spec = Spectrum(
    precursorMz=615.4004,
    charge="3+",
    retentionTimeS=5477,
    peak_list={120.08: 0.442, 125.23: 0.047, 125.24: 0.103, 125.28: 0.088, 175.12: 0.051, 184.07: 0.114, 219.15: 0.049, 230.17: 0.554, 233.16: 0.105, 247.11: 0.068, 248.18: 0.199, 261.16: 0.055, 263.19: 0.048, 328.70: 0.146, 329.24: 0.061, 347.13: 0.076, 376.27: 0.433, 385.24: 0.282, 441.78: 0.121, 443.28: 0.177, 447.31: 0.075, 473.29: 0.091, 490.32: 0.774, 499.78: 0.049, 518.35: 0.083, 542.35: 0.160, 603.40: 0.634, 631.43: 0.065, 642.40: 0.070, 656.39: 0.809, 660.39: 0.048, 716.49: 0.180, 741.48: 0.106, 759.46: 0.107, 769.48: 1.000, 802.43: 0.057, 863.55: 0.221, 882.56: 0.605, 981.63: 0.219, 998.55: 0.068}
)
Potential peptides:
1. [+229.1629]-VNVNLLVFLLNK[+229.1629], 99%
Modified residues: a TMT 6/10/11-plex tag on the N-terminus and a TMT 6/10/11-plex tag on K12; Calculated monoisotopic mass: 1843.1701 Da; Bond coverage: 11 of 11; From protein: IQ motif containing GTPase activating protein 2 (IQGAP2, A0A8C5AXI6); Species: Gadus morhua
Ions assigned: {"120.08": "imm(F)", "230.17": "intact tag", "233.16": "internal FL-CO", "261.16": "internal FL", "329.24": "b_1", "376.27": "y_1", "443.28": "b_2", "473.29": "y_2-NH3", "490.32": "y_2", "542.35": "b_3", "603.40": "y_3", "656.39": "b_4", "716.49": "y_4", "741.48": "a_5", "769.48": "b_5", "863.55": "y_5", "882.56": "b_6", "981.63": "b_7"}

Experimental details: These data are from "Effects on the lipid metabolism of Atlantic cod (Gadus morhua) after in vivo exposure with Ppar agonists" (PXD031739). The material is from Gadus morhua. Recorded for this sample: material: liver. Proteolysis: trypsin. Instrument and fragmentation method: Q Exactive, HCD.